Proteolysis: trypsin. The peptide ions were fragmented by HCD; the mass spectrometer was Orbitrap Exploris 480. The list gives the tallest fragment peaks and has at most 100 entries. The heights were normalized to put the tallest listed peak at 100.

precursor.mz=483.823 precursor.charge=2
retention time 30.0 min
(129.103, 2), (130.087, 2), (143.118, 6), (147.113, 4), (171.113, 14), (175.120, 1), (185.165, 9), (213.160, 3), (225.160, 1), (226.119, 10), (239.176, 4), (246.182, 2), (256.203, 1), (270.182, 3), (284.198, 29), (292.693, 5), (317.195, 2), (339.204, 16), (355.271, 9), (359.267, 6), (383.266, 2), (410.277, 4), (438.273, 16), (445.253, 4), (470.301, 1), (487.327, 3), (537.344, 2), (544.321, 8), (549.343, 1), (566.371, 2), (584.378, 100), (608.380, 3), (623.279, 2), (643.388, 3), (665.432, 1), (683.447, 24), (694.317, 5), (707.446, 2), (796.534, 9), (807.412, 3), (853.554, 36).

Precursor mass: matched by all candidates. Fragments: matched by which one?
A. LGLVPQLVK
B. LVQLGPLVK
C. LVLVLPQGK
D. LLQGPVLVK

Answer A: LGLVPQLVK. Number of matched b and y ions: 13 for A, 6 for B, 3 for C and 5 for D.

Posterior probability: 0.99
What each peak is:
m/z 129.103: y1-H2O
m/z 130.087: y1-NH3
m/z 143.118: a2
m/z 147.113: y1
m/z 171.113: b2
m/z 185.165: internal LV-CO
m/z 213.160: internal LV
m/z 226.119: internal PQ
m/z 246.182: y2
m/z 256.203: a3
m/z 270.182: internal GLV
m/z 284.198: b3
m/z 292.693: y5++
m/z 339.204: internal PQL
m/z 355.271: a4
m/z 359.267: y3
m/z 383.266: b4
m/z 438.273: internal LVPQ
m/z 470.301: y4-NH3
m/z 487.327: y4
m/z 584.378: y5
m/z 608.380: b6
m/z 683.447: y6
m/z 796.534: y7
m/z 853.554: y8